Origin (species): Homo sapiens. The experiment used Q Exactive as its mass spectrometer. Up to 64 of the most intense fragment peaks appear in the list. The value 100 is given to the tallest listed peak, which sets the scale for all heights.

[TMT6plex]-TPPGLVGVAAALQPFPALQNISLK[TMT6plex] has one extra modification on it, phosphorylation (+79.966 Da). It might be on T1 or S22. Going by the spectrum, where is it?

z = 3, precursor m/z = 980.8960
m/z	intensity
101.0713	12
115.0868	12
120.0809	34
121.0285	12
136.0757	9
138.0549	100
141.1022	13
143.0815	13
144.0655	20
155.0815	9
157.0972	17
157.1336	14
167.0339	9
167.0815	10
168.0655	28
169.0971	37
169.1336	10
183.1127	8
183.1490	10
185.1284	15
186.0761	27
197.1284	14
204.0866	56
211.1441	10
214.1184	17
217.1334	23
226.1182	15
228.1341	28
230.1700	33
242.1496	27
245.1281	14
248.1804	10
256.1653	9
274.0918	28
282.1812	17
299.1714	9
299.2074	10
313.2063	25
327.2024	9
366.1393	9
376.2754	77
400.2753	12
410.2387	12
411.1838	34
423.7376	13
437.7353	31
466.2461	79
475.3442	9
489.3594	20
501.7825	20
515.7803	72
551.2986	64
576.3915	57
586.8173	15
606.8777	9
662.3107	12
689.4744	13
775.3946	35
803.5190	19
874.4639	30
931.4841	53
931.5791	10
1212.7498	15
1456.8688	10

y3 at 576.3915, b5 at 775.3946 and b7 at 931.4841 can be explained by T1 but not by S22. [TMT6plex]-T[Phospho]PPGLVGVAAALQPFPALQNISLK[TMT6plex], modified at T1.

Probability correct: 99%
Annotation: 376.2754 is y1; 489.3594 is y2; 576.3915 is y3; 689.4744 is y4; 803.5190 is y5; 931.5791 is y6; 1212.7498 is y9; 606.8777 is y9(2+); 1456.8688 is y11; 411.1838 is b1; 662.3107 is b4; 775.3946 is b5; 874.4639 is b6; 931.4841 is b7; 214.1184 is internal-AAA; 228.1341 is internal-GVA; 242.1496 is internal-VAA; 256.1653 is internal-VGV; 282.1812 is internal-PAL; 299.1714 is internal-GVAA; 327.2024 is internal-GLVG; 410.2387 is internal-ALQP; 101.0713 is imm(Q); 120.0809 is imm(F); 230.1700 is whole tag